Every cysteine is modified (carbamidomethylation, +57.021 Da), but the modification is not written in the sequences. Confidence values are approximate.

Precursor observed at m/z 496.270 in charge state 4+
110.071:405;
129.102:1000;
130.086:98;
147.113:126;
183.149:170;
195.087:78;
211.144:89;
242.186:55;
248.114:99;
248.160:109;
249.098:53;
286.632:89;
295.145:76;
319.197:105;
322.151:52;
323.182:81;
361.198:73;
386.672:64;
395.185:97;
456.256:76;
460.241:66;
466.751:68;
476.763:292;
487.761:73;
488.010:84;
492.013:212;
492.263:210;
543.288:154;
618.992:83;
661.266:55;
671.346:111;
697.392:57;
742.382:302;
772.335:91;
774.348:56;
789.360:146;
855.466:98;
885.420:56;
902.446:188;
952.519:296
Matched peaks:
mz,ion
147.113,y1 +K
248.160,y2 +T
319.197,y3 +A
456.256,y4 +H
543.288,y5 +S
671.346,y6 +Q
742.382,y7 +A
855.466,y8 +L
952.519,y9 +P
476.763,y9²⁺
697.392,y13²⁺
323.182,b3 +KGH
460.241,b4 +H
295.145,b5²⁺ +E
789.360,b7 +AE
395.185,b7²⁺
902.446,b8 +I
129.102,y1-H2O
130.086,y1-NH3
286.632,b5-NH3²⁺
322.151,b6-NH3²⁺
772.335,b7-NH3
386.672,b7-NH3²⁺
885.420,b8-NH3
492.013,precursor-NH3⁴⁺
183.149,int(PL-CO)
195.087,int(GH)
211.144,int(PL)
242.186,int(IK)
110.071,imm(H)
492.263,precursor-NH3⁴⁺ 13C
Proposed peptides:
1. KGHHEAEIKPLAQSHATK [0.60]
2. KGHHEAELKPLAQSHATK [0.35]
Measured neutral mass: 1981.051 Da

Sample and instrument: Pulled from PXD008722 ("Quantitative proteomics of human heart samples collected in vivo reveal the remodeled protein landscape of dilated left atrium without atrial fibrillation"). The sample analysed here came from Homo sapiens. Proteolysis: trypsin. For these measurements the instrument was Q Exactive and fragmentation was done by HCD.